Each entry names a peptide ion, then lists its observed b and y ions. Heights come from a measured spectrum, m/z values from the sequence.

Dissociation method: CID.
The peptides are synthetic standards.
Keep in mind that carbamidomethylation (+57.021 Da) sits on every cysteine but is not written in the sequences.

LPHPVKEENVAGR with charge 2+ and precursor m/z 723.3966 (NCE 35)
* 348.20 / 50 <b3>
* 451.74 / 20 <y8^2+>
* 516.29 / 20 <y5>
* 549.80 / 170 <y10^2+>
* 618.33 / 999 <y11^2+>
* 645.33 / 20 <y6>
* 666.85 / 60 <y12^2+>
* 774.37 / 40 <y7>
* 902.47 / 60 <y8>
* 1001.54 / 100 <y9>
* 1098.59 / 240 <y10>
* 1235.65 / 30 <y11>

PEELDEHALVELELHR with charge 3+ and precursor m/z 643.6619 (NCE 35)
* 213.13 / 20 <y3^2+>
* 227.10 / 120 <b2>
* 312.18 / 70 <y2>
* 334.20 / 50 <y5^2+>
* 356.15 / 120 <b3>
* 398.72 / 20 <y6^2+>
* 425.26 / 330 <y3>
* 448.25 / 30 <y7^2+>
* 461.20 / 470 <b8^2+>
* 469.23 / 60 <b4>
* 504.80 / 90 <y8^2+>
* 517.74 / 330 <b9^2+>
* 540.31 / 110 <y9^2+>
* 554.30 / 210 <y4>
* 567.28 / 180 <b10^2+>
* 584.26 / 200 <b5>
* 608.84 / 110 <y10^2+>
* 631.80 / 460 <b11^2+>
* 667.39 / 230 <y5>
* 673.36 / 260 <y11^2+>
* 688.34 / 90 <b12^2+>
* 713.30 / 80 <b6>
* 730.88 / 160 <y12^2+>
* 752.86 / 60 <b13^2+>
* 787.42 / 310 <y13^2+>
* 796.43 / 310 <y6>
* 809.40 / 80 <b14^2+>
* 850.36 / 90 <b7>
* 851.94 / 999 <y14^2+>
* 877.93 / 160 <b15^2+>
* 895.50 / 310 <y7>
* 916.46 / 420 <y15^2+>
* 921.39 / 100 <b8>
* 1008.58 / 150 <y8>
* 1034.48 / 70 <b9>
* 1079.62 / 50 <y9>
* 1133.55 / 30 <b10>
* 1262.59 / 20 <b11>

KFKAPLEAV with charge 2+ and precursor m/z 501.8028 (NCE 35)
* 189.12 / 120 <y2>
* 276.17 / 70 <b2>
* 318.17 / 70 <y3>
* 343.22 / 40 <b6^2+>
* 404.27 / 80 <b3>
* 407.74 / 250 <b7^2+>
* 431.25 / 10 <y4>
* 443.26 / 999 <b8^2+>
* 475.30 / 140 <b4>
* 528.30 / 160 <y5>
* 572.36 / 10 <b5>
* 599.34 / 120 <y6>
* 685.44 / 110 <b6>
* 727.43 / 140 <y7>
* 814.48 / 250 <b7>
* 874.50 / 430 <y8>
* 885.52 / 60 <b8>

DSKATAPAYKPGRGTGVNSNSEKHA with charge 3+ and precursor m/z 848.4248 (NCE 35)
* 331.16 / 10 <b3>
* 402.20 / 60 <b4>
* 503.25 / 20 <b5>
* 571.28 / 10 <y5>
* 574.28 / 130 <b6>
* 672.36 / 30 <b13^2+>
* 678.83 / 20 <y13^2+>
* 742.37 / 10 <b8>
* 755.87 / 60 <y15^2+>
* 772.36 / 30 <y7>
* 779.90 / 10 <b16^2+>
* 819.92 / 100 <y16^2+>
* 829.44 / 20 <b17^2+>
* 901.45 / 40 <y17^2+>
* 905.44 / 20 <b9>
* 936.97 / 30 <y18^2+>
* 985.47 / 999 <y9>
* 987.00 / 430 <b20^2+>
* 1021.01 / 280 <y20^2+>
* 1030.51 / 10 <b21^2+>
* 1033.53 / 40 <b10>
* 1071.54 / 470 <y21^2+>
* 1095.03 / 120 <b22^2+>
* 1107.06 / 430 <y22^2+>
* 1159.08 / 559 <b23^2+>
* 1200.56 / 10 <y12>
* 1510.74 / 20 <y15>

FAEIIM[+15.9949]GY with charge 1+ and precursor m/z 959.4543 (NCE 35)
* 348.16 / 130 <b3>
* 386.14 / 260 <y3>
* 461.24 / 430 <b4>
* 499.22 / 490 <y4>
* 574.32 / 559 <b5>
* 612.31 / 210 <y5>
* 721.36 / 999 <b6>
* 741.35 / 160 <y6>
* 778.38 / 609 <b7>
* 812.39 / 20 <y7>

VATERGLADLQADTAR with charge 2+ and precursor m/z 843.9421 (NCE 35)
* 347.20 / 260 <y3>
* 462.23 / 30 <y4>
* 513.78 / 30 <b10^2+>
* 533.27 / 30 <y5>
* 557.30 / 70 <b5>
* 614.33 / 20 <b6>
* 643.84 / 200 <y12^2+>
* 661.33 / 50 <y6>
* 708.37 / 30 <y13^2+>
* 721.37 / 30 <b14^2+>
* 727.41 / 30 <b7>
* 756.89 / 40 <b15^2+>
* 758.89 / 10 <y14^2+>
* 774.41 / 989 <y7>
* 794.41 / 30 <y15^2+>
* 798.45 / 70 <b8>
* 889.44 / 110 <y8>
* 913.47 / 999 <b9>
* 960.47 / 80 <y9>
* 1026.56 / 50 <b10>
* 1073.56 / 50 <y10>
* 1130.58 / 200 <y11>
* 1154.62 / 60 <b11>
* 1225.65 / 70 <b12>
* 1340.68 / 490 <b13>
* 1441.73 / 20 <b14>
* 1512.77 / 70 <b15>

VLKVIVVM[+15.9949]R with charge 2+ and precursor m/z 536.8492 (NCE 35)
* 175.12 / 30 <y1>
* 213.16 / 40 <b2>
* 260.65 / 40 <y4^2+>
* 277.21 / 50 <b5^2+>
* 322.15 / 30 <y2>
* 341.25 / 140 <b3>
* 421.22 / 120 <y3>
* 430.77 / 999 <y7^2+>
* 440.32 / 470 <b4>
* 449.79 / 10 <b8^2+>
* 487.31 / 130 <y8^2+>
* 520.29 / 330 <y4>
* 553.41 / 120 <b5>
* 633.38 / 829 <y5>
* 652.48 / 100 <b6>
* 732.44 / 729 <y6>
* 751.54 / 30 <b7>
* 860.54 / 170 <y7>
* 898.58 / 30 <b8>

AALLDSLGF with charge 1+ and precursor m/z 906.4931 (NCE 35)
* 369.25 / 30 <b4>
* 423.22 / 20 <y4>
* 484.28 / 110 <b5>
* 538.25 / 50 <y5>
* 571.31 / 340 <b6>
* 651.33 / 100 <y6>
* 684.39 / 999 <b7>
* 741.41 / 569 <b8>
* 764.42 / 100 <y7>

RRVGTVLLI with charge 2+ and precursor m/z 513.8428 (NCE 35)
* 245.19 / 60 <y2>
* 285.68 / 10 <b5^2+>
* 313.21 / 30 <b2>
* 335.21 / 50 <b6^2+>
* 391.75 / 220 <b7^2+>
* 448.30 / 519 <b8^2+>
* 457.34 / 999 <y4>
* 469.30 / 10 <b4>
* 669.42 / 20 <b6>
* 782.50 / 50 <b7>
* 895.58 / 20 <b8>

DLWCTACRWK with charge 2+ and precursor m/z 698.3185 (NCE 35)
* 229.12 / 30 <b2>
* 333.19 / 80 <y2>
* 415.20 / 130 <b3>
* 489.29 / 150 <y3>
* 491.22 / 190 <y7^2+>
* 532.23 / 20 <b8^2+>
* 575.23 / 200 <b4>
* 584.26 / 999 <y8^2+>
* 625.27 / 20 <b9^2+>
* 640.80 / 989 <y9^2+>
* 649.32 / 270 <y4>
* 676.28 / 70 <b5>
* 720.36 / 290 <y5>
* 747.31 / 20 <b6>
* 821.41 / 519 <y6>
* 907.34 / 10 <b7>
* 981.44 / 649 <y7>
* 1063.44 / 190 <b8>
* 1167.52 / 120 <y8>
* 1249.52 / 130 <b9>